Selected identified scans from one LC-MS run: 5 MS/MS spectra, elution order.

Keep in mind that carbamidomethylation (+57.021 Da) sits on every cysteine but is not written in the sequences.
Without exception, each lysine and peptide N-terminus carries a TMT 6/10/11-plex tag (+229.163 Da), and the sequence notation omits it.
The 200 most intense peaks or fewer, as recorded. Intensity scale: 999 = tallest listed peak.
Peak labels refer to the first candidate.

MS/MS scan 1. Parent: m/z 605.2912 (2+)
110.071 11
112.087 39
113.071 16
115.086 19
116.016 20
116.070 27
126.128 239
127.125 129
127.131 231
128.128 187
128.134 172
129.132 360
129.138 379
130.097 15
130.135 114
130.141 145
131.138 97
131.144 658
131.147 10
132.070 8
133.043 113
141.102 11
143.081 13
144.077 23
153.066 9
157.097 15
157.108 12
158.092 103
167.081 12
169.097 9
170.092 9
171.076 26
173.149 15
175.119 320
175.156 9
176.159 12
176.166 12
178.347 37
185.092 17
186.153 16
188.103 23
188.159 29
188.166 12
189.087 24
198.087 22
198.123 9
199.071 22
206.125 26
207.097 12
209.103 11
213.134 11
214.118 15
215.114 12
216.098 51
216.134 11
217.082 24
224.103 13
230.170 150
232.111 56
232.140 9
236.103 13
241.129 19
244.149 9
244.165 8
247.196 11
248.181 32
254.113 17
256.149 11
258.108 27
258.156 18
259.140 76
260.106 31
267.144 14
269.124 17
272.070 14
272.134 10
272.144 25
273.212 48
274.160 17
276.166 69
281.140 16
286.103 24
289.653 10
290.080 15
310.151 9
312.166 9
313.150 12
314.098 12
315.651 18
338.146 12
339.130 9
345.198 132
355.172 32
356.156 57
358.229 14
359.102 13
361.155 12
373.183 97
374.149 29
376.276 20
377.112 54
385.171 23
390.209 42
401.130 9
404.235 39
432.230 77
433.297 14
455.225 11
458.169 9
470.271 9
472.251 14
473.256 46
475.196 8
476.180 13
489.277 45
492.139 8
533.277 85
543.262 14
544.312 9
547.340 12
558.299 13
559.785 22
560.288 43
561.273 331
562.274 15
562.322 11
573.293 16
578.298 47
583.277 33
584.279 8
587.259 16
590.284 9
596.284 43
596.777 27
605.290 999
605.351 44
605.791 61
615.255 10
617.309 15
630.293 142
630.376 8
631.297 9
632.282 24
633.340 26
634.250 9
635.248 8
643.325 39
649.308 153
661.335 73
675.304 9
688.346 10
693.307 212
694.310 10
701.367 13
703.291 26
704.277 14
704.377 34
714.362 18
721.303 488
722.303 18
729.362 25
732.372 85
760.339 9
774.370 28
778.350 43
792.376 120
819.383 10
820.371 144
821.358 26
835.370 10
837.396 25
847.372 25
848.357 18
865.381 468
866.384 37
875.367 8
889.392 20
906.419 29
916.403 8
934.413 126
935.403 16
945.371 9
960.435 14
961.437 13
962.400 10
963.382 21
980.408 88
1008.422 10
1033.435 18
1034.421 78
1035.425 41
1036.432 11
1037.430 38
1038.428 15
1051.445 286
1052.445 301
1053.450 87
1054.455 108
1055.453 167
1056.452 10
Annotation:
175.119	y1 +R
276.166	y2 +T
390.209	y3 +N
489.277	y4 +V
649.308	y5 +C
778.350	y6 +E
865.381	y7 +S
345.198	b1 +D
432.230	b2 +S
561.273	b3 +E
721.303	b4 +C
820.371	b5 +V
934.413	b6 +N
157.108	y1-H2O
158.092	y1-NH3
258.156	y2-H2O
259.140	y2-NH3
373.183	y3-NH3
472.251	y4-NH3
632.282	y5-NH3
760.339	y6-H2O
847.372	y7-H2O
848.357	y7-NH3
543.262	b3-H2O
703.291	b4-H2O
916.403	b6-H2O
404.235	a2
533.277	a3
693.307	a4
792.376	a5
906.419	a6
596.284	prec-H2O++
596.777	prec-NH3++
605.290	prec++
188.103	int NT-CO
189.087	int SE-CO
198.087	int NT-H2O
199.071	int SE-H2O
214.118	int VN
216.098	int NT
217.082	int SE
232.111	int CV-CO
260.106	int CV
272.070	int EC-H2O
290.080	int EC
359.102	int SEC-H2O
374.149	int CVN
377.112	int SEC
475.196	int CVNT
476.180	int SECV
112.087	imm(R-NH3)
133.043	imm(C(cam))
230.170	tag ion
126.128	reporter
127.125	reporter
127.131	reporter
128.128	reporter
128.134	reporter
129.132	reporter
129.138	reporter
130.135	reporter
130.141	reporter
131.138	reporter
131.144	reporter
131.147	reporter
562.274	b3 13C
605.791	prec++ 13C
694.310	a4 13C
722.303	b4 13C
866.384	y7 13C
Interpretation: DSECVNTR (confidence 0.99)
Molecular formula: C44[13C]4H81N14[15N]O19S; Monoisotopic mass: 1208.5658 Da; Precursor error: +1.7 ppm; Species: Mus musculus

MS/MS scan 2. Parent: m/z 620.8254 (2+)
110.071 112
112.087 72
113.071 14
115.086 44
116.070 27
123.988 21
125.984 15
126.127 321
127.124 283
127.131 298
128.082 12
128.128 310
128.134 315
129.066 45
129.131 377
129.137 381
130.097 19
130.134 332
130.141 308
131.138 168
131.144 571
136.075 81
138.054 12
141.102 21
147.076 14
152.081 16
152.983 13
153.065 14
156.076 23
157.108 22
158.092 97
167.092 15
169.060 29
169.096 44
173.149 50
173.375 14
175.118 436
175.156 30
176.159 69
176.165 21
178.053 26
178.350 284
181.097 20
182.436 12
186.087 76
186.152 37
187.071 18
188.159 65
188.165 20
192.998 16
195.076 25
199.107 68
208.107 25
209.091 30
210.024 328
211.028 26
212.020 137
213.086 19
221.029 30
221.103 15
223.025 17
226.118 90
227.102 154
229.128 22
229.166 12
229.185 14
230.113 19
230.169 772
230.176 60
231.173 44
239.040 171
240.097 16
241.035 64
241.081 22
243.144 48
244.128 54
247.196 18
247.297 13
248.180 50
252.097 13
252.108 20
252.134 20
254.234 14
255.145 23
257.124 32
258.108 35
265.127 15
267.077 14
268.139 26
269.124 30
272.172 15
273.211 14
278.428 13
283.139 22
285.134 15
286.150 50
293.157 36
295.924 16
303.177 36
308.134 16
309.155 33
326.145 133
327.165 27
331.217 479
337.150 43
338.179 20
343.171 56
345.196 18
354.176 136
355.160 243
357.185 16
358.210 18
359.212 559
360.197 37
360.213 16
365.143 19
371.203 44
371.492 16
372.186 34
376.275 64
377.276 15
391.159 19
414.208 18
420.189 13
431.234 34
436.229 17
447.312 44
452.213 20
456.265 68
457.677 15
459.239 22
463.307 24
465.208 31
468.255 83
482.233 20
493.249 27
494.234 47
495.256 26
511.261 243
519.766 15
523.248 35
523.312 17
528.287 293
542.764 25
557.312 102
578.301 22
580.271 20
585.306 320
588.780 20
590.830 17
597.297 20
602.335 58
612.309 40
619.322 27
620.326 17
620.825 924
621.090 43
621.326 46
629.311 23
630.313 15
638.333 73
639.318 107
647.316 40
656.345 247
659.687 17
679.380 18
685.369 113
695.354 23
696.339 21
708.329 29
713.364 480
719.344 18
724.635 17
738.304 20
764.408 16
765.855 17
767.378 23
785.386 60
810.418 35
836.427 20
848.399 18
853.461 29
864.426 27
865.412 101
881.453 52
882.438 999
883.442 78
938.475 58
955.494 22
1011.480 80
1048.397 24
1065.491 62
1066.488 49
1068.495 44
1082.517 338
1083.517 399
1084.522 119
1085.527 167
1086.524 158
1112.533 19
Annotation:
175.118	y1 +R
303.177	y2 +Q
360.197	y3 +G
431.234	y4 +A
528.287	y5 +P
656.345	y6 +Q
785.386	y7 +E
882.438	y8 +P
359.212	b1 +E
456.265	b2 +P
585.306	b3 +E
713.364	b4 +Q
810.418	b5 +P
881.453	b6 +A
938.475	b7 +G
157.108	y1-H2O
158.092	y1-NH3
286.150	y2-NH3
343.171	y3-NH3
414.208	y4-NH3
511.261	y5-NH3
639.318	y6-NH3
767.378	y7-H2O
865.412	y8-NH3
695.354	b4-H2O
696.339	b4-NH3
864.426	b6-NH3
331.217	a1
557.312	a3
685.369	a4
853.461	a6
612.309	prec-NH3++
620.825	prec++
129.066	int AG
141.102	int PA-CO
169.096	int PA
186.087	int GQ
199.107	int PE-CO
209.091	int PE-H2O
226.118	int QP
227.102	int PE
230.113	int EQ-CO
240.097	int EQ-H2O
257.124	int AGQ
258.108	int EQ
337.150	int PEQ-H2O
354.176	int QPAG
355.160	int PEQ
452.213	int PEQP
523.248	int PEQPA
580.271	int PEQPAG
112.087	imm(R-NH3)
230.169	tag ion
126.127	reporter
127.124	reporter
127.131	reporter
128.128	reporter
128.134	reporter
129.131	reporter
129.137	reporter
130.134	reporter
130.141	reporter
131.138	reporter
131.144	reporter
231.173	tag ion 13C
360.213	b1 13C
621.326	prec++ 13C
883.442	y8 13C
Interpretation: EPEQPAGQR (confidence 0.99)
Molecular formula: C49[13C]4H86N15[15N]O18; Monoisotopic mass: 1239.6411 Da; Precursor error: -3.9 ppm; Species: Mus musculus

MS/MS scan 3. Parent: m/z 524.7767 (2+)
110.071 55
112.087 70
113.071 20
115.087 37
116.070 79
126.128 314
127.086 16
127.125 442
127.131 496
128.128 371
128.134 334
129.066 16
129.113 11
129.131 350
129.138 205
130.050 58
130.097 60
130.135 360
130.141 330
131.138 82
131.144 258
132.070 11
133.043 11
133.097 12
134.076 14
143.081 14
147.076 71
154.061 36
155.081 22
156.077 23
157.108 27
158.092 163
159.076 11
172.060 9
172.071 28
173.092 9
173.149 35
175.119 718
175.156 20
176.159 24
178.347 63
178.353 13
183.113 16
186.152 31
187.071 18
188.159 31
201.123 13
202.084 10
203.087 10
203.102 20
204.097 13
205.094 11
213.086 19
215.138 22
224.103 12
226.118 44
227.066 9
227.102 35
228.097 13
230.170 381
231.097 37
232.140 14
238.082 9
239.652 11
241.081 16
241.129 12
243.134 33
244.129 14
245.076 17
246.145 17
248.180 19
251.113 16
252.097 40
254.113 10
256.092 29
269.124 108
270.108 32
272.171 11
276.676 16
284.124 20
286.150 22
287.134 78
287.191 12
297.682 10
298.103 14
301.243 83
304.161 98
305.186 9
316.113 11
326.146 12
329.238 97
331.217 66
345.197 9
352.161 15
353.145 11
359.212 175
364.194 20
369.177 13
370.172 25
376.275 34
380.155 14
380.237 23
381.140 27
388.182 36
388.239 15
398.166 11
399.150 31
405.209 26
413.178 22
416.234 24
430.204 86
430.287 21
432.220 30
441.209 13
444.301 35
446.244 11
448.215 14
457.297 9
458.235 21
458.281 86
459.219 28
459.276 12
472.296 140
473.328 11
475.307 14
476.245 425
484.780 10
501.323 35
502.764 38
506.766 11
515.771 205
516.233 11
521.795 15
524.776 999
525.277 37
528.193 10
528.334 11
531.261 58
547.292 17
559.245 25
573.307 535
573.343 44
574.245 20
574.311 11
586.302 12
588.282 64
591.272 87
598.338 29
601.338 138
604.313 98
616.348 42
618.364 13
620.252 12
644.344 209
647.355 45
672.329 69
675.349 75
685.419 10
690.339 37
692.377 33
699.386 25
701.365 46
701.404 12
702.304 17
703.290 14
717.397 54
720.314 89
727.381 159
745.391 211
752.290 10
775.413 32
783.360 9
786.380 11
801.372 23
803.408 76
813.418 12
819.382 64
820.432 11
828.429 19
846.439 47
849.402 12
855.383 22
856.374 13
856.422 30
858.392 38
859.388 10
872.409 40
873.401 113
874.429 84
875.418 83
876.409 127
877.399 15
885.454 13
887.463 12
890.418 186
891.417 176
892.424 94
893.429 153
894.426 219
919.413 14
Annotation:
175.119	y1 +R
304.161	y2 +E
405.209	y3 +T
476.245	y4 +A
591.272	y5 +D
720.314	y6 +E
329.238	b1 +V
458.281	b2 +E
573.307	b3 +D
644.344	b4 +A
745.391	b5 +T
874.429	b6 +E
157.108	y1-H2O
158.092	y1-NH3
286.150	y2-H2O
287.134	y2-NH3
388.182	y3-NH3
458.235	y4-H2O
459.219	y4-NH3
574.245	y5-NH3
702.304	y6-H2O
703.290	y6-NH3
727.381	b5-H2O
856.422	b6-H2O
301.243	a1
430.287	a2
616.348	a4
717.397	a5
846.439	a6
515.771	prec-H2O++
524.776	prec++
155.081	int AT-H2O
159.076	int DA-CO
173.092	int AT
187.071	int DA
203.102	int TE-CO
213.086	int TE-H2O
227.066	int ED-H2O
231.097	int TE
245.076	int ED
298.103	int EDA-H2O
316.113	int EDA
112.087	imm(R-NH3)
129.113	imm(R)
230.170	tag ion
126.128	reporter
127.125	reporter
127.131	reporter
128.128	reporter
128.134	reporter
129.131	reporter
129.138	reporter
130.135	reporter
130.141	reporter
131.138	reporter
131.144	reporter
525.277	prec++ 13C
574.311	b3 13C
Interpretation: VEDATER (confidence 0.99)
Molecular formula: C40[13C]4H74N11[15N]O17; Monoisotopic mass: 1047.5399 Da; Precursor error: -1.0 ppm; Species: Homo sapiens

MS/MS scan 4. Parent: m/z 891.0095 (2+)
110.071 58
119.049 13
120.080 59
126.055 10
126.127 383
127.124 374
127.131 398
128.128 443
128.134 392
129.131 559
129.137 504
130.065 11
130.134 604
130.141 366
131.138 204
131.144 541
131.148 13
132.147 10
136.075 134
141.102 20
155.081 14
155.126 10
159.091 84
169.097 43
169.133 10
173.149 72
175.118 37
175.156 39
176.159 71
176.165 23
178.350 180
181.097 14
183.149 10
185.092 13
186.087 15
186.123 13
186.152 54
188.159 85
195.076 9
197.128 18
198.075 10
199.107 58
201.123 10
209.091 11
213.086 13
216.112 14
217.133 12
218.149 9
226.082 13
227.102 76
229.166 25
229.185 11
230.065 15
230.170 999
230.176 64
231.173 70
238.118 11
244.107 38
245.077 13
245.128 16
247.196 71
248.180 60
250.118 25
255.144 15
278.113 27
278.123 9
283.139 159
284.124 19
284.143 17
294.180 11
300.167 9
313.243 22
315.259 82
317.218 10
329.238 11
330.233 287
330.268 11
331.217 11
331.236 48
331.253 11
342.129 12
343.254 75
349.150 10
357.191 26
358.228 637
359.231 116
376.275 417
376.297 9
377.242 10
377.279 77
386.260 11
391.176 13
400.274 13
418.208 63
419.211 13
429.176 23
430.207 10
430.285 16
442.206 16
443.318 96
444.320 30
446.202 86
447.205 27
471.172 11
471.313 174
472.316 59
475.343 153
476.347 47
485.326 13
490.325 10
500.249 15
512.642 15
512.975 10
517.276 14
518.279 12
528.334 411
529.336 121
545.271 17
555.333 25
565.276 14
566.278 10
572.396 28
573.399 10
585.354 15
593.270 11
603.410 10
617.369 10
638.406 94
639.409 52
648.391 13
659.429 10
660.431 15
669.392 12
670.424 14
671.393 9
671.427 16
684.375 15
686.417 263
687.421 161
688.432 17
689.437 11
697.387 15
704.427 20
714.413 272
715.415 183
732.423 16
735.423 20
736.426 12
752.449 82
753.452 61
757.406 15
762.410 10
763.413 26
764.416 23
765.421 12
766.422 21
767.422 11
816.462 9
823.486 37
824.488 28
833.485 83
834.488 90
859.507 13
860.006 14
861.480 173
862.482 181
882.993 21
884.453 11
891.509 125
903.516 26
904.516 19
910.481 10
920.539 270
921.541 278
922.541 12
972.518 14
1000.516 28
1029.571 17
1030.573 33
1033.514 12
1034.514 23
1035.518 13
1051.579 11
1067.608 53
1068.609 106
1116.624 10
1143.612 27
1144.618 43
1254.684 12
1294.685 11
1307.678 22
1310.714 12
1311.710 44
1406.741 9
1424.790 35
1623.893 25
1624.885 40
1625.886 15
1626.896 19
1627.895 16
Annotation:
376.275	y1 +K
475.343	y2 +V
638.406	y3 +Y
752.449	y4 +N
823.486	y5 +A
920.539	y6 +P
1067.608	y7 +F
1310.714	y9 +GW
358.228	b1 +Q
471.313	b2 +I
528.334	b3 +G
714.413	b4 +W
861.480	b5 +F
1029.571	b7 +PA
1143.612	b8 +N
735.423	y4-NH3
903.516	y6-NH3
697.387	b4-NH3
330.233	a1
443.318	a2
686.417	a4
833.485	a5
141.102	int PA-CO
169.097	int PA
186.087	int AN
216.112	int GW-CO
217.133	int FP-CO
244.107	int GW
245.128	int FP
250.118	int NY-CO
278.113	int NY
283.139	int PAN
349.150	int ANY
357.191	int IGW
391.176	int GWF
430.207	int FPAN
446.202	int PANY
545.271	int PANYV
120.080	imm(F)
136.075	imm(Y)
159.091	imm(W)
230.170	tag ion
126.127	reporter
127.124	reporter
127.131	reporter
128.128	reporter
128.134	reporter
129.131	reporter
129.137	reporter
130.134	reporter
130.141	reporter
131.138	reporter
131.144	reporter
131.148	reporter
132.147	reporter 13C
231.173	tag ion 13C
284.143	int PAN 13C
331.236	a1 13C
359.231	b1 13C
377.279	y1 13C
444.320	a2 13C
447.205	int PANY 13C
472.316	b2 13C
476.347	y2 13C
529.336	b3 13C
639.409	y3 13C
687.421	a4 13C
715.415	b4 13C
736.426	y4-NH3 13C
753.452	y4 13C
824.488	y5 13C
862.482	b5 13C
904.516	y6-NH3 13C
921.541	y6 13C
922.541	y6 13C2
Interpretation: QIGWFPANYVK (confidence 0.99)
Molecular formula: C81[13C]8H131N17[15N]2O19; Monoisotopic mass: 1780.0078 Da; Precursor error: -1.9 ppm

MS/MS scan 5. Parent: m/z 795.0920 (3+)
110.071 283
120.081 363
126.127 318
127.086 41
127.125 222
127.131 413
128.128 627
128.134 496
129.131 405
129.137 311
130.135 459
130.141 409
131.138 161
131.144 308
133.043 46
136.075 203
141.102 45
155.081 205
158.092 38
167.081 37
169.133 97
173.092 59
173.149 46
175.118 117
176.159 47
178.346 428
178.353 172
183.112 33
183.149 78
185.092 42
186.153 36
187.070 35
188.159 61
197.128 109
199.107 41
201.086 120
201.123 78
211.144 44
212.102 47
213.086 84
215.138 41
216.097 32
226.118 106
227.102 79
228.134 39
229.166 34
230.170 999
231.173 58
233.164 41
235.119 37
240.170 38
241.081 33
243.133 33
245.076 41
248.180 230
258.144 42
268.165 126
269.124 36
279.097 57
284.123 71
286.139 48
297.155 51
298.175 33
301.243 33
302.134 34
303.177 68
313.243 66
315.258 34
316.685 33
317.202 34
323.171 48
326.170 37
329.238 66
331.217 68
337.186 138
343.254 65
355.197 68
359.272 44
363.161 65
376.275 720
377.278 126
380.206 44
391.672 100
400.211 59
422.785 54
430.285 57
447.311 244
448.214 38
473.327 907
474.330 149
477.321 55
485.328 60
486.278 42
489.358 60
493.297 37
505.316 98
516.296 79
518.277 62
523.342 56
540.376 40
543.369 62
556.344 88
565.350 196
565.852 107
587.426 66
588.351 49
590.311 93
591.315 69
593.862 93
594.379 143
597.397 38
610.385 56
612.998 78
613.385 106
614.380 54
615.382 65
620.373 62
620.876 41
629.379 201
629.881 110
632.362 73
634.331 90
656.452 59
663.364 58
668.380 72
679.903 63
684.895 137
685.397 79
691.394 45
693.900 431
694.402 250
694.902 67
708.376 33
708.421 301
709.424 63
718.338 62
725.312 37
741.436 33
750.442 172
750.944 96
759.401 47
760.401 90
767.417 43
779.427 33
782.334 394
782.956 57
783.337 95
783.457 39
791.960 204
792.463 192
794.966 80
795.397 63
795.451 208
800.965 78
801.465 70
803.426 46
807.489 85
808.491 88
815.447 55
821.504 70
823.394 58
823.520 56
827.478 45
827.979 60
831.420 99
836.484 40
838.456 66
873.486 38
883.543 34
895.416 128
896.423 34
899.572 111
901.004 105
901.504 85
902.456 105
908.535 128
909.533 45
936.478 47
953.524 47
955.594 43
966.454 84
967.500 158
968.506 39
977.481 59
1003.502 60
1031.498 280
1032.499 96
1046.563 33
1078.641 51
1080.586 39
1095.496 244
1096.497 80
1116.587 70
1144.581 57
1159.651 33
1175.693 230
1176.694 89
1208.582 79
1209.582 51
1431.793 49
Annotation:
376.275	y1 +K
447.311	y2 +A
594.379	y3 +F
708.421	y4 +N
821.504	y5 +I
908.535	y6 +S
1078.641	y8 +GL
1175.693	y9 +P
588.351	y9++
317.202	b1 +S
725.312	b5
782.334	b6 +G
895.416	b7 +L
966.454	b8 +A
1095.496	b9 +E
1208.582	b10 +I
430.285	y2-NH3
691.394	y4-NH3
718.338	b6-CH4SO
831.420	b7-CH4SO
902.456	b8-CH4SO
1031.498	b9-CH4SO
1144.581	b10-CH4SO
228.134	int GGL
258.144	int GLS
268.165	int IPG
355.197	int PGLS
120.081	imm(F)
230.170	tag ion
126.127	reporter
127.125	reporter
127.131	reporter
128.128	reporter
128.134	reporter
129.131	reporter
129.137	reporter
130.135	reporter
130.141	reporter
131.138	reporter
131.144	reporter
231.173	tag ion 13C
377.278	y1 13C
709.424	y4 13C
783.337	b6 13C
896.423	b7 13C
909.533	y6 13C
1032.499	b9-CH4SO 13C
1096.497	b9 13C
1176.694	y9 13C
1209.582	b10 13C
Interpretation: SM[Oxidation]M[Oxidation]GGGLAEIPGLSINFAK (confidence 0.99)
Molecular formula: C99[13C]8H177N23[15N]2O31S2; Monoisotopic mass: 2382.2693 Da; Precursor error: -6.3 ppm; Species: Homo sapiens

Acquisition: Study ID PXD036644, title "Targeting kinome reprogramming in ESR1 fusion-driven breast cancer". Organisms in this study: Homo sapiens and Mus musculus. Sample conditions: material: patient-derived xenograft tumor; clinical group: ER-positive breast cancer; fraction: 04. Proteolysis: trypsin. Spectra from LTQ Orbitrap, fragmentation method HCD.